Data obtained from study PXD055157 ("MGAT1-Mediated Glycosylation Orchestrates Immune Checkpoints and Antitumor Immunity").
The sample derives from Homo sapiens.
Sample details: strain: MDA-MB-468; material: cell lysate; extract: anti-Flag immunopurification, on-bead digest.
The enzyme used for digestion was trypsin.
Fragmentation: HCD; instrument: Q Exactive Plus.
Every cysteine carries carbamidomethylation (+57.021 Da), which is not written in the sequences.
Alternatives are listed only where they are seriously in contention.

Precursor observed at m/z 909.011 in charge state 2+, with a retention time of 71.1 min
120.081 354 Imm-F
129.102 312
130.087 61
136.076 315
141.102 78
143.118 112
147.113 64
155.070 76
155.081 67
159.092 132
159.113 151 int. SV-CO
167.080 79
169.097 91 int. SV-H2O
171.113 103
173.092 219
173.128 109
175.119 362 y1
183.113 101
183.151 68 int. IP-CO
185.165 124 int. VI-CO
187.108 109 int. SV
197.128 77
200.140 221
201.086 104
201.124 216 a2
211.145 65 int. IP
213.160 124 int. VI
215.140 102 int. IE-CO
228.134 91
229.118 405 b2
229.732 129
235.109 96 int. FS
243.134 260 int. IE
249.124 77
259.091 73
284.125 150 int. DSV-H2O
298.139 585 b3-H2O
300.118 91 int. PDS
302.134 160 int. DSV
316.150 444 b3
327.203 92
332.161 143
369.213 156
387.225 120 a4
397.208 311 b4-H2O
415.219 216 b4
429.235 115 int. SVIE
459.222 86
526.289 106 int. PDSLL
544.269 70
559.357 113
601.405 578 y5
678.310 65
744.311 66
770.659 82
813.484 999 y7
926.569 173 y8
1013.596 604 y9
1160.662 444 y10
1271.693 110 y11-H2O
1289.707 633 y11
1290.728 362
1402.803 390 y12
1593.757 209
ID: LDSVIEFSIPDSLLIR [99%]
Explained intensity: 68%
Backbone bonds with an ion: 10 of 15
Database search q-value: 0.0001
From protein: Adenylate kinase 2, mitochondrial (AK2, P54819)
Species: Homo sapiens
Precursor neutral mass: 1816.007 Da
Order not fixed by the main ion series: L1-D2, P10-D11, S12-I15